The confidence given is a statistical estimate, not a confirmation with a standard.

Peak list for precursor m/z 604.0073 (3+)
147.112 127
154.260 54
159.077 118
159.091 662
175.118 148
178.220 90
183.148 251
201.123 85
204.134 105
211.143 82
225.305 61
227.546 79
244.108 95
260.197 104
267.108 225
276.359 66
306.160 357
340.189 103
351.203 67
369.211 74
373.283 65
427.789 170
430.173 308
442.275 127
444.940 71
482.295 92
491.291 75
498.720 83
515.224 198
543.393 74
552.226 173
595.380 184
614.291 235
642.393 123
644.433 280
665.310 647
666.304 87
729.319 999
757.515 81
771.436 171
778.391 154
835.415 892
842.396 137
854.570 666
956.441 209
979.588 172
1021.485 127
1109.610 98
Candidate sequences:
1. HETFVDINPLTGIILK [0.99]
Elemental formula: C84H136N20O24; Calculated monoisotopic mass: 1809.0036 Da; Precursor mass error: -2.0 ppm; Share of listed intensity explained: 40%; Bonds covered: 11 of 15; Stretches of unproven order: H1-E2, T3-F4, T11-I13
Annotated peaks: y1 at 147.112, y2 at 260.197, b2 at 267.108, internal PLTG at 369.211, y3 at 373.283, y8++ at 427.789, internal PLTGI at 482.295, b4 at 515.224, internal PLTGII at 595.380, b5 at 614.291, y6 at 644.433, b6 at 729.319, y7 at 757.515, b7 at 842.396, y8 at 854.570, b8 at 956.441

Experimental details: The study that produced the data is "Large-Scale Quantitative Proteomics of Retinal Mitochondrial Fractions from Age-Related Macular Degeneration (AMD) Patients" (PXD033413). Taxonomy: Homo sapiens. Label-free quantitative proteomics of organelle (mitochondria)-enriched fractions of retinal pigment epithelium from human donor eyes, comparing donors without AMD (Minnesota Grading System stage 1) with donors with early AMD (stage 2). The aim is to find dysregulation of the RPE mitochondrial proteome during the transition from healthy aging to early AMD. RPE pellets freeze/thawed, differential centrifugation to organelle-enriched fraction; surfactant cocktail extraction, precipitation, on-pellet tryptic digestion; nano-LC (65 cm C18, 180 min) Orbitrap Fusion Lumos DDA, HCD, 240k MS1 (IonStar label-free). Conditions of this sample: material: retinal pigment epithelium, organelle-enriched fraction; clinical group: early AMD (Minnesota Grading System stage 2). The proteins were cleaved with trypsin. Run on Orbitrap Fusion Lumos.